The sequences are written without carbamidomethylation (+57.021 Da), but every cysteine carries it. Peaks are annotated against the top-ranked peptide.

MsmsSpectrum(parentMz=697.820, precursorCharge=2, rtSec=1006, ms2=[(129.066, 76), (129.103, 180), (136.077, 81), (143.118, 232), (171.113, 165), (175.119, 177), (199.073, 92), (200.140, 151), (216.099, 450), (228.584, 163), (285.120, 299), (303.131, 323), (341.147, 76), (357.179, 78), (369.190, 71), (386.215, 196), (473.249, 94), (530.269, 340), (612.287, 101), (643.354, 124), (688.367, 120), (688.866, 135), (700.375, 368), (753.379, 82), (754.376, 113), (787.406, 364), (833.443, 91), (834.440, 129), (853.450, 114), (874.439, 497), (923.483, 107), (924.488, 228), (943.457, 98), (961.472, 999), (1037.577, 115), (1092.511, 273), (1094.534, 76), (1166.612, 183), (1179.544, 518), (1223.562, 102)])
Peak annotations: 175.119 is y1+, 386.215 is y3+, 473.249 is y4+, 530.269 is y5+, 643.354 is y6+, 700.375 is y7+, 787.406 is y8+, 874.439 is y9+, 961.472 is y10+, 1092.511 is y11+, 1179.544 is y12+, 216.099 is b2+, 303.131 is b3+, 369.190 is y3-NH3+, 943.457 is y10-H2O+, 199.073 is b2-NH3+, 285.120 is b3-H2O+, 143.118 is internal GL-CO, 171.113 is internal GL
Leading candidate: TNSMSSSGLGSPNR
Probability correct: 99%
PTMs: none; Chemical formula: C53H91N19O23S; Calculated monoisotopic mass: 1393.6256 Da; Bond coverage: 11 of 13; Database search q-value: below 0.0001; Source protein: CCR4-NOT transcription complex subunit 2 (CNOT2, Q9NZN8); Protein positions: 155-168; Taxon: Homo sapiens; Measured neutral mass: 1393.625 Da; Order not fixed by the main ion series: T1-N2, P12-N13

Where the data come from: Sample source (organism): Homo sapiens. Sample conditions: material: stress granule immunoprecipitate; genotype: FUS P525L; treatment: anti-GFP pull-down (GFP-G3BP1); stress: sodium arsenite 0.5 mM. The proteins had been digested by trypsin. Fragment spectra were generated by HCD and measured on Orbitrap Exploris 480.